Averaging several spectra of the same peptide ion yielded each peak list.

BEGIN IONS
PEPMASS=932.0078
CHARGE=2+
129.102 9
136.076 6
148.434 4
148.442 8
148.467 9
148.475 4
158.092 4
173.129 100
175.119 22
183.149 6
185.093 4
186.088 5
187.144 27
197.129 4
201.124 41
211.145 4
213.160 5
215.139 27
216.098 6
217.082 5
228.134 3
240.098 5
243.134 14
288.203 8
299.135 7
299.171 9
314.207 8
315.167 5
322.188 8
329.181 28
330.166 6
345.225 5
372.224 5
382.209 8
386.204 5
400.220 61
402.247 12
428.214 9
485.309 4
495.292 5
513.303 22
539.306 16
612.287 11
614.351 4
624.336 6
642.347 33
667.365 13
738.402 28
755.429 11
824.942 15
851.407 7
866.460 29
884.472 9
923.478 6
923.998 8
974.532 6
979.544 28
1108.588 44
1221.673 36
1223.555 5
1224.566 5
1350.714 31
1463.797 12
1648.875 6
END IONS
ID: TLNALEIELQAQHNLR
Probability: 99%
Modifications: none | Chemical formula: C80H135N25O26 | Theoretical neutral mass: 1862.0010 Da | Explained intensity: 66% | Bond coverage: 14 of 15 | Order not shown by the fragments: T1-L2
Peak assignments: 158.092 [y1-17]; 175.119 [y1]; 186.088 [NA internal]; 187.144 [a2]; 197.129 [b2-18]; 215.139 [b2]; 228.134 [LN internal]; 243.134 [LE internal]; 288.203 [y2]; 299.171 [LNA internal]; 329.181 [b3]; 372.224 [a4]; 382.209 [b4-18]; 400.220 [b4]; 402.247 [y3]; 428.214 [NALE internal]; 485.309 [a5]; 495.292 [b5-18]; 513.303 [b5]; 539.306 [y4]; 614.351 [a6]; 624.336 [b6-18]; 642.347 [b6]; 667.365 [y5]; 738.402 [y6]; 755.429 [b7]; 824.942 [y14^2]; 866.460 [y7]; 884.472 [b8]; 979.544 [y8]; 1108.588 [y9]; 1221.673 [y10]; 1350.714 [y11]; 1463.797 [y12]; 1648.875 [y14]

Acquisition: Sample: Homo sapiens. Fragmentation: HCD.